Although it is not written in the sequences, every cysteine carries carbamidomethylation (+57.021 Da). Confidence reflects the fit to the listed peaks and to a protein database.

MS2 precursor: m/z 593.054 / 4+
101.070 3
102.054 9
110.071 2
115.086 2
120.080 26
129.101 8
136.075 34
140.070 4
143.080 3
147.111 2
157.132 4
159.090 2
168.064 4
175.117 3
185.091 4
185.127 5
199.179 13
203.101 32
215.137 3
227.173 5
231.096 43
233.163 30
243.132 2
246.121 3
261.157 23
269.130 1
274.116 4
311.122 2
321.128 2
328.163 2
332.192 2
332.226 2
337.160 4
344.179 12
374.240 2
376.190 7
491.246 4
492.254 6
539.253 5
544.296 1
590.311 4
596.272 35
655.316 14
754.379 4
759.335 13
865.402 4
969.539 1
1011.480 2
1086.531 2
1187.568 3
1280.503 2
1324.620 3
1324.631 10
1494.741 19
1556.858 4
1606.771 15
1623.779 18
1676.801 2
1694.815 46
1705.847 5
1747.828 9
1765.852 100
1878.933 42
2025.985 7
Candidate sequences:
1. TELFIAAEGIHTGQFVYCGKK | 99%
Modified residues: only the fixed ones
Monoisotopic mass: 2368.1886 Da
Explained intensity: 78%
Backbone bonds with an ion: 15 of 20
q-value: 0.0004
Stretches of unproven order: T1-E2, G9-I10, G13-F15, G19-K20
Explained peaks:
1765.85 → y16
1694.82 → y15
231.10 → b2
1878.93 → y17
136.08 → Y immonium
203.10 → a2
233.16 → int LF-CO
120.08 → F immonium
261.16 → int LF
1494.74 → y13
1623.78 → y14
655.32 → y5
344.18 → b3
1324.63 → y11
102.05 → E immonium
1747.83 → y16-H2O
129.10 → y1-H2O
2025.99 → y18
492.25 → y4
185.13 → int IA
491.25 → b4
157.13 → int IA-CO
754.38 → y6
1187.57 → y10
215.14 → int EL-CO
143.08 → int AA
101.07 → Q immonium
243.13 → int EL
1676.80 → y15-H2O
147.11 → y1
115.09 → int AA-CO
110.07 → H immonium
332.19 → int FIA
1086.53 → y9
374.24 → int LFI
328.16 → y5²⁺
332.23 → y3

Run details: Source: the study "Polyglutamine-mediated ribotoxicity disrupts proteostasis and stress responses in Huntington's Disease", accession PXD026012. The study covers Homo sapiens and Mus musculus. Sample conditions: method: HCD, Orbitrap MS/MS peak list (MaxQuant). The digesting enzyme was trypsin. Fragments with a clear isotope pattern were recalculated as singly charged ions.